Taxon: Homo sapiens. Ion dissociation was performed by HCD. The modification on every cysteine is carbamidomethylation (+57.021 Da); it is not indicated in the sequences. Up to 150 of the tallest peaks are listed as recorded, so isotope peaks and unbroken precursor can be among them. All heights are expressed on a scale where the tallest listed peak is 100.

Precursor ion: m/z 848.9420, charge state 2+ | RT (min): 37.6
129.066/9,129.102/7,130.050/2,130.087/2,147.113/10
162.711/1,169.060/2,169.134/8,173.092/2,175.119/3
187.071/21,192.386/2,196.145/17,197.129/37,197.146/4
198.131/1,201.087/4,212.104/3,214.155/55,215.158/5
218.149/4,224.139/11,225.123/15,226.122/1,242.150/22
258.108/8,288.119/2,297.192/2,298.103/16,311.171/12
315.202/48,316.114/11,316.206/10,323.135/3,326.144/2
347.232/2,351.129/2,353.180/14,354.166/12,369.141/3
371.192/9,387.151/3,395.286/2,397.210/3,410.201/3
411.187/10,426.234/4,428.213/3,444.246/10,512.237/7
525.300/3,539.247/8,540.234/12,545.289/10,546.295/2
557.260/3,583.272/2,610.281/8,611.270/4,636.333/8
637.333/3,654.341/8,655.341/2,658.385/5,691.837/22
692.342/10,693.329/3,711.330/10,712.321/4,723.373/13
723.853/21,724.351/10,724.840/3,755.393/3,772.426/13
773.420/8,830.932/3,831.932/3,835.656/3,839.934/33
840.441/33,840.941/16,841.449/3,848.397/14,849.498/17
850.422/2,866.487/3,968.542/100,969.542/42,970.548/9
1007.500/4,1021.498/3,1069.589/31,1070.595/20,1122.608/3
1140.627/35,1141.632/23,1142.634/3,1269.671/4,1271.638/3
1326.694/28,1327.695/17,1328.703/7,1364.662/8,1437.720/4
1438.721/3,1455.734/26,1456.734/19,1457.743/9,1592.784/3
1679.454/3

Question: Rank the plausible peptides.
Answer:
- QIEGEATPVNLTEPAK | 99%

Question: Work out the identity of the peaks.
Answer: 129.102 y1-H2O+ | 130.087 y1-NH3+ | 147.113 y1+ | 169.060 int. EG-H2O | 169.134 int. PV-CO | 173.092 int. AT | 187.071 int. EG | 197.129 int. PV | 198.131 int. PV isotope | 201.087 int. EA | 214.155 a2+ | 215.158 a2+ isotope | 218.149 y2+ | 224.139 b2-H2O+ | 225.123 b2-NH3+ | 242.150 b2+ | 258.108 int. GEA | 297.192 y3-H2O+ | 298.103 int. EGE-H2O | 311.171 int. PVN | 315.202 y3+ | 316.114 int. EGE | 316.206 y3+ isotope | 353.180 b3-H2O+ | 354.166 b3-NH3+ | 371.192 b3+ | 387.151 int. EGEA | 410.201 b4-H2O+ | 411.187 b4-NH3+ | 426.234 y4-H2O+ | 428.213 b4+ | 444.246 y4+ | 525.300 int. PVNLT | 539.247 b5-H2O+ | 540.234 b5-NH3+ | 545.289 y5+ | 546.295 y5+ isotope | 557.260 b5+ | 610.281 b6-H2O+ | 611.270 b6-NH3+ | 658.385 y6+ | 711.330 b7-H2O+ | 712.321 b7-NH3+ | 755.393 y7-NH3+ | 772.426 y7+ | 839.934 p-H2O++ | 840.441 p-H2O++ isotope | 840.941 p-H2O++ 2nd isotope | 841.449 p-H2O++ 3rd isotope | 968.542 y9+ | 969.542 y9+ isotope | 970.548 y9+ 2nd isotope | 1021.498 b10-H2O+ | 1069.589 y10+ | 1070.595 y10+ isotope | 1122.608 y11-H2O+ | 1140.627 y11+ | 1141.632 y11+ isotope | 1142.634 y11+ 2nd isotope | 1269.671 y12+ | 1326.694 y13+ | 1327.695 y13+ isotope | 1328.703 y13+ 2nd isotope | 1364.662 b13-H2O+ | 1437.720 y14-H2O+ | 1438.721 y14-H2O+ isotope | 1455.734 y14+ | 1456.734 y14+ isotope | 1457.743 y14+ 2nd isotope

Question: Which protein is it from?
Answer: Apolipoprotein D (APOD, P05090), residues 89 to 104.

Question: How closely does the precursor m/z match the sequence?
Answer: From the calculated m/z, 848.9412, an error of +0.9 ppm follows.